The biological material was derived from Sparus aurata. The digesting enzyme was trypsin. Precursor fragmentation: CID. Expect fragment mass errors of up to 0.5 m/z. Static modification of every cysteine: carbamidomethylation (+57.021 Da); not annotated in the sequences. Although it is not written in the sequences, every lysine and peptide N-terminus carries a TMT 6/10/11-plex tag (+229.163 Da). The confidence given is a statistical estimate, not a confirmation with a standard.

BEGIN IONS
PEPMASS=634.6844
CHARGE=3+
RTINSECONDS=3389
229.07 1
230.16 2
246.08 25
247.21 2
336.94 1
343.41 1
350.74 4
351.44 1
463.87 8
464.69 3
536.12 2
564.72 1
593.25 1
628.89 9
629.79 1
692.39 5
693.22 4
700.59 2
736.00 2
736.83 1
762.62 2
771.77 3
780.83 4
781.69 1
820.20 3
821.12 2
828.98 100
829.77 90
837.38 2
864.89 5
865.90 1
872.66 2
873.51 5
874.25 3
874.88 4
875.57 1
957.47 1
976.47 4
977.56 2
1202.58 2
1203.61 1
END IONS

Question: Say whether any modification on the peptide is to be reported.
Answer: No modification to report.

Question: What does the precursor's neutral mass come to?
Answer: It is 1901.031 Da, since (m/z − 1.00728) × 3 gives that value.

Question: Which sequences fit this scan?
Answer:
1) LKPEGSGGAQSADAR: 0.99

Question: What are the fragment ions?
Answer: 246.08 y2, 463.87 b4²⁺, 692.39 b10²⁺, 736.00 b11²⁺, 762.62 b12-H2O²⁺, 820.20 b13-H2O²⁺, 828.98 b13²⁺, 864.89 b14²⁺, 976.47 y11, 977.56 y11 13C, 1202.58 y13, 1203.61 y13 13C

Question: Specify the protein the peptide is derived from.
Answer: Outer dynein arm docking complex subunit 3 (odad3, A0A671XJX7), residues 122 to 136.